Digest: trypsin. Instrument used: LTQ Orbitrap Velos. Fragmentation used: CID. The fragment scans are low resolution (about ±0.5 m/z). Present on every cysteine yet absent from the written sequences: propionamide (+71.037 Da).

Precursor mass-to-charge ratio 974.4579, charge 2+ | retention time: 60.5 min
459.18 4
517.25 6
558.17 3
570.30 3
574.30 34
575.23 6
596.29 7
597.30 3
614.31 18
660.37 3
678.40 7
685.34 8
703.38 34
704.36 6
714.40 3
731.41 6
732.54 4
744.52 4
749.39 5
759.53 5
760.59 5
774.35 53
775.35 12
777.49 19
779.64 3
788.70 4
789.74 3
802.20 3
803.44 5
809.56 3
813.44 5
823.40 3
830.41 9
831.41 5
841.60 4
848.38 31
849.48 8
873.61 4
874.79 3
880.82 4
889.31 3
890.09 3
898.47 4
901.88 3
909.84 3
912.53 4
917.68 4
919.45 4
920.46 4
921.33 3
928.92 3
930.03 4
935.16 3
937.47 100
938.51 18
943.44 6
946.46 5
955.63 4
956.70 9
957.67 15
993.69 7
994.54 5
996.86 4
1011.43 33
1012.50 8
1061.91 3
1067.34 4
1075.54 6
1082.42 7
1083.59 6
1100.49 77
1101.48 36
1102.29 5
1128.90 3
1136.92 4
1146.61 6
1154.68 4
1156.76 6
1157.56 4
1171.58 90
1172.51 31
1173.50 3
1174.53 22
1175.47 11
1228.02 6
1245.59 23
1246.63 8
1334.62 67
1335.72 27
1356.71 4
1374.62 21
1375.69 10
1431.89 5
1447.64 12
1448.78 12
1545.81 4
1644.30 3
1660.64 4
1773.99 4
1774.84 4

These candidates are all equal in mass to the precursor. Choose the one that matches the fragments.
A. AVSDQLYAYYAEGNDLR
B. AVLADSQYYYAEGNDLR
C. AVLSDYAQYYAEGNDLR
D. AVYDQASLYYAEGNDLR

A
b and y ions matched to peaks: 22 for A, 18 for B, 20 for C and 17 for D.

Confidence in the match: almost certain, 99%
Assigned peaks: 517.25 = y4, 574.30 = y5, 703.38 = y6, 774.35 = y7, 937.47 = y8, 1100.49 = y9, 1171.58 = y10, 1334.62 = y11, 1447.64 = y12, 614.31 = b6, 777.49 = b7, 848.38 = b8, 1011.43 = b9, 1174.53 = b10, 1245.59 = b11, 1374.62 = b12, 1545.81 = b14, 1660.64 = b15, 685.34 = y6-H2O, 919.45 = y8-H2O, 920.46 = y8-NH3, 1082.42 = y9-H2O, 596.29 = b6-H2O, 830.41 = b8-H2O, 749.39 = a7, 575.23 = y5 isotope, 704.36 = y6 isotope, 775.35 = y7 isotope, 849.48 = b8 isotope, 921.33 = y8-NH3 isotope, 938.51 = y8 isotope, 1012.50 = b9 isotope, 1083.59 = y9-H2O isotope, 1101.48 = y9 isotope, 1172.51 = y10 isotope, 1175.47 = b10 isotope, 1246.63 = b11 isotope, 1335.72 = y11 isotope, 1375.69 = b12 isotope, 1448.78 = y12 isotope